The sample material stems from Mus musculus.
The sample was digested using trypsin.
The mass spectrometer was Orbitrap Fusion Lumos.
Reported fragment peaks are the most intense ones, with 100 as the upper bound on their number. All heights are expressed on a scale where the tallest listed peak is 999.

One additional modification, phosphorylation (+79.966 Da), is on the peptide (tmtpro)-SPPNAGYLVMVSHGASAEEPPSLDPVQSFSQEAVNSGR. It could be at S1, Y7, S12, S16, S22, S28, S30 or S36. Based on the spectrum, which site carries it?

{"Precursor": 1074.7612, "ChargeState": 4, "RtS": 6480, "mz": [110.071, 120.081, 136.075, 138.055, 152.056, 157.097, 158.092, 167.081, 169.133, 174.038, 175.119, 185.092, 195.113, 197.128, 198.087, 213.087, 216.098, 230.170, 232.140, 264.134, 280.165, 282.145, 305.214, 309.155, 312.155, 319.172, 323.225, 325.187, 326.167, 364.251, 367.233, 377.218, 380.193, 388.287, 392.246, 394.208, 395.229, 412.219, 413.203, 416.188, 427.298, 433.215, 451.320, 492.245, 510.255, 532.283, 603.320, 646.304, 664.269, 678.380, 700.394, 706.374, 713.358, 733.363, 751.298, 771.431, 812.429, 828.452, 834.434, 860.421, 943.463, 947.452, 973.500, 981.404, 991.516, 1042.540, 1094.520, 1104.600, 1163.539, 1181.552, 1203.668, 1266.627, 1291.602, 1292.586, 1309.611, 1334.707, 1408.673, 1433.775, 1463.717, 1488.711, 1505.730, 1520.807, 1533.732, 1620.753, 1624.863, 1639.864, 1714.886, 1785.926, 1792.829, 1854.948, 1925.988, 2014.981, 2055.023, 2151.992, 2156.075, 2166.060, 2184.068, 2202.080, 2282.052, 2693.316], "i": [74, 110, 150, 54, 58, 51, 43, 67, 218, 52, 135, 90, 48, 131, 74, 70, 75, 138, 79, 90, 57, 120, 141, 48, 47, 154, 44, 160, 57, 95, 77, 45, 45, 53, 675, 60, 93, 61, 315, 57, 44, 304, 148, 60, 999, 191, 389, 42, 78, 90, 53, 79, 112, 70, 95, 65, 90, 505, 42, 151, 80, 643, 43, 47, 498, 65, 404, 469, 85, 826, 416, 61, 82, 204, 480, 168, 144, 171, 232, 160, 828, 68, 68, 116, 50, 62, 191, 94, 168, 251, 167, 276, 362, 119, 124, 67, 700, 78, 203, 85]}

ion(s): b12 at 1520.807, b14 at 1714.886 and b15 at 1785.926 | fits: S16 | does not fit: S12. y19 at 2014.981 and b19 at 2282.052 can be explained by S16 but not by S22. What is seen for b7 at 991.516, b8 at 1104.600 and b9 at 1203.668 fits S16 and does not fit Y7. The modified residue is S16: (tmtpro)-SPPNAGYLVMVSHGAS(ph)AEEPPSLDPVQSFSQEAVNSGR.

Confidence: 0.98
Peaks accounted for:
mz,ion
110.07,H immonium
120.08,F immonium
136.08,Y immonium
157.10,internal PS-CO
158.09,y1-NH3
167.08,internal PS-H2O
169.13,internal PV-CO
175.12,y1
185.09,internal PS
195.11,internal PP
197.13,internal PV
198.09,internal QS-H2O
213.09,internal DP
216.10,internal QS
232.14,y2
264.13,internal PPS-H2O
282.15,internal PPS
305.21,tag ion
309.16,internal PPN
312.16,internal DPV
319.17,y3
325.19,internal PVQ
364.25,a1
380.19,internal PPNA
392.25,b1
395.23,internal PPSL
412.22,internal PVQS
413.20,internal PSLD
416.19,y4-NH3
433.22,y4
510.26,internal PPSLD
532.28,y5
603.32,y6
646.30,y12-H2O²⁺
700.39,b4
771.43,b5
828.45,b6
860.42,y8
947.45,y9
973.50,b7-H2O
991.52,b7
1094.52,y10
1104.60,b8
1163.54,y11-H2O
1181.55,y11
1203.67,b9
1291.60,y12-H2O
1292.59,y12-NH3
1309.61,y12
1334.71,b10
1408.67,y13
1433.78,b11
1488.71,y14-NH3
1505.73,y14
1520.81,b12
1620.75,y15
1639.86,b13-H2O
1714.89,b14
1785.93,b15
1854.95,b16-H3PO4
1925.99,b17-H3PO4
2014.98,y19
2055.02,b18-H3PO4
2184.07,b19-H3PO4
2282.05,b19
2693.32,b24-H3PO4